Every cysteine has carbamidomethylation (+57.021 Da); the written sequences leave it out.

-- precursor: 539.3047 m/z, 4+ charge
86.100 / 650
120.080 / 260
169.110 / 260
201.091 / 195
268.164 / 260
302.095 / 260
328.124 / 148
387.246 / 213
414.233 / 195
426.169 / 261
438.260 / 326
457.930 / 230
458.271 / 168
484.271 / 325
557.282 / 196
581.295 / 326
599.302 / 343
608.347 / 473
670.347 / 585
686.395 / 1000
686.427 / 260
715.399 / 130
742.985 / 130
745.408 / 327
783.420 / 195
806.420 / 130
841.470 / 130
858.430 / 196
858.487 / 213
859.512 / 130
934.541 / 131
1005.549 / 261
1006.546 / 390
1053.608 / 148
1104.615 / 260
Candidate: LLDGEAALPAVVFLHGLFGSK [90%]
PTMs: none
Molecular formula: C102H160N24O27
Monoisotopic mass: 2153.1885 Da
Precursor mass error: +0.6 ppm
Explained intensity: 50%
Cleavages seen: 8 of 20
Source protein: sn-1-specific diacylglycerol lipase ABHD11 (ABHD11, Q8NFV4)
Position in protein: 50-70
Neutral mass: 2153.190 Da
Order not fixed by the main ion series: L1-A6, P9-V11, G16-K21
Peak assignments:
* 608.347 = y(6)
* 745.408 = y(7)
* 858.487 = y(8)
* 1005.549 = y(9)
* 1104.615 = y(10)
* 686.395 = y(13)(2+)
* 457.930 = y(13)(3+)
* 599.302 = b(6)
* 670.347 = b(7)
* 783.420 = b(8)
* 841.470 = y(8)-17
* 581.295 = b(6)-18
* 268.164 = int PAV
* 120.080 = imm(F)

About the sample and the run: The sample comes from Homo sapiens. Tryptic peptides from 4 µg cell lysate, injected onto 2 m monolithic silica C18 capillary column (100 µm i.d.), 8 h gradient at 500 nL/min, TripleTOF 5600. The sample: material: induced pluripotent stem cells; strain: 32R1-P32. The peptides come from proteins digested with trypsin. Data were collected on TripleTOF 5600.